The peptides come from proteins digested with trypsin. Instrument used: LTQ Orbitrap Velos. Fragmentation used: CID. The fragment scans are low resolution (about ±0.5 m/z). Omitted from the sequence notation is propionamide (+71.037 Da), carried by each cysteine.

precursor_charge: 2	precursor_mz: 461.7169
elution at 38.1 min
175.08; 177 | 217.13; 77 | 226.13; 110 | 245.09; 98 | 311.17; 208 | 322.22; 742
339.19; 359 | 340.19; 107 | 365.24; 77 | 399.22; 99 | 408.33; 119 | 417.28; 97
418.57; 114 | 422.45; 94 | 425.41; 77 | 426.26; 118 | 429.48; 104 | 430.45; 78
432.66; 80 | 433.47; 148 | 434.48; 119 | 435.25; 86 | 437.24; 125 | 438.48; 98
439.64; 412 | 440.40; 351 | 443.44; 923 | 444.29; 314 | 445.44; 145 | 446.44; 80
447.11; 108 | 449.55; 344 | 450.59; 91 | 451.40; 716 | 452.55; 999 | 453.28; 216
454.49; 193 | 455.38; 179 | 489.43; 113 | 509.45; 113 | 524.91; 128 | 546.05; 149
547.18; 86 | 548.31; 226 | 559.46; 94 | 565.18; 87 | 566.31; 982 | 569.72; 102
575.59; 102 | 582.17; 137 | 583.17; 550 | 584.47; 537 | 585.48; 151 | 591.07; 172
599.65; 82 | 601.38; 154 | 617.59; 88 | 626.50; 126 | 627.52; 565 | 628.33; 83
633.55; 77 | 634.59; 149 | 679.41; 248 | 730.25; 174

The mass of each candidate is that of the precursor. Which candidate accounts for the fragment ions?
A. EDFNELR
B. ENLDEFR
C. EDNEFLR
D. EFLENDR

Answer: B
How many b and y ions does each candidate match? 4 for A, 7 for B, 4 for C and 2 for D.

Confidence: high, 99%
Peak labels:
mz,ion
175.08,y1
226.13,b2-H2O
322.22,y2
339.19,b3-H2O
451.40,y3
452.55,precursor-H2O++
548.31,y4-H2O
566.31,y4
601.38,b5
679.41,y5